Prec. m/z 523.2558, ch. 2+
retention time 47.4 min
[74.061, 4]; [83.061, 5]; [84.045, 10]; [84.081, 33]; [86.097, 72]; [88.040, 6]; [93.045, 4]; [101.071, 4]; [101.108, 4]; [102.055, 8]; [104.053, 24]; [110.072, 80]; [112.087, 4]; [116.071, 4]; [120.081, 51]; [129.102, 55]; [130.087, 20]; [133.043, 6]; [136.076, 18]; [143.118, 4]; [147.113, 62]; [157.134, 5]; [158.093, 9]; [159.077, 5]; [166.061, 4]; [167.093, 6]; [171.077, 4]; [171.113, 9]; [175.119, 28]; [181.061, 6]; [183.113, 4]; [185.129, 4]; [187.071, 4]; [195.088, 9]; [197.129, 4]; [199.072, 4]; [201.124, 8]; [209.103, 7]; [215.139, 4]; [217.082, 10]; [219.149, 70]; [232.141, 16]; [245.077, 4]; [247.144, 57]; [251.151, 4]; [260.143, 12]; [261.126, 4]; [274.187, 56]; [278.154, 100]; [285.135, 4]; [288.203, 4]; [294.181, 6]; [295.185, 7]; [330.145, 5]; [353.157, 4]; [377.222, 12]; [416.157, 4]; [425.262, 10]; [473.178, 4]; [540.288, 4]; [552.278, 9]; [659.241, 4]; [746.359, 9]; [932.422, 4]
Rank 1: IGEGHYDVR (almost certain)
Modified residues: none | Calculated monoisotopic mass: 1044.4989 Da | Intensity explained: 33% | Protein's organism: Staphylococcus aureus | Peptide ends: one end was not made by the enzyme | Residues the ladder does not order: G4-H5, Y6-D7
Peak identities: 84.045 imm(E-H2O), 86.097 imm(L/I), 88.040 imm(D), 102.055 imm(E), 110.072 imm(H), 112.087 imm(R-NH3), 136.076 imm(Y), 143.118 a2+, 158.093 y1-NH3+, 171.113 b2+, 175.119 y1+, 274.187 y2+, 416.157 internal HYD, 473.178 internal GHYD, 552.278 y4+, 746.359 y6+, 932.422 y8+

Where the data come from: Species sampled: Staphylococcus aureus. Conditions of this sample: strain: SA191REV (sequence type 239); material: cells; medium: LB. Protease used: trypsin. These spectra were measured on Q Exactive HF.